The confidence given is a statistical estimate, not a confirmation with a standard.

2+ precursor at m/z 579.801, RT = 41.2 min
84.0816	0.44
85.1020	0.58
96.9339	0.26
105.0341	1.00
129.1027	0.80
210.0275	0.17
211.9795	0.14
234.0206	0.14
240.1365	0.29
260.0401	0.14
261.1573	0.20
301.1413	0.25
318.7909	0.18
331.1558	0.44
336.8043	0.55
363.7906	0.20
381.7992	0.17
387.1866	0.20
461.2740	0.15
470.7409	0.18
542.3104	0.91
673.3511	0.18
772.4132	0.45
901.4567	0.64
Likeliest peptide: EKEVMPGVNR
Probability: 90%
Modified residues: none
Molecular formula: C48H83N15O16S
Calculated mass: 1157.5863 Da
Explained intensity: 36%
Cleavages seen: 4 of 9
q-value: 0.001
Measured neutral mass: 1157.587 Da
Residues whose order the peaks leave open: E1-K2, P6-R10
Ion assignments: 84.0816 [immonium K-NH3]; 240.1365 [b2-H2O]; 387.1866 [b3]; 542.3104 [y5]; 673.3511 [y6]; 772.4132 [y7]; 901.4567 [y8]

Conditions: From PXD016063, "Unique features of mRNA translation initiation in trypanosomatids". Organisms in this study: Leishmania tarentolae and Trypanosoma cruzi strain CL Brener. The study determines the cryo-EM structure of the 43S pre-initiation complex from Trypanosoma cruzi and compares features with mammals. Mass spectrometry identified the protein composition of purified initiation complexes, including a kinetoplastid-specific DDX60-like helicase. Cleavage enzyme: trypsin. For these measurements the instrument was Q Exactive.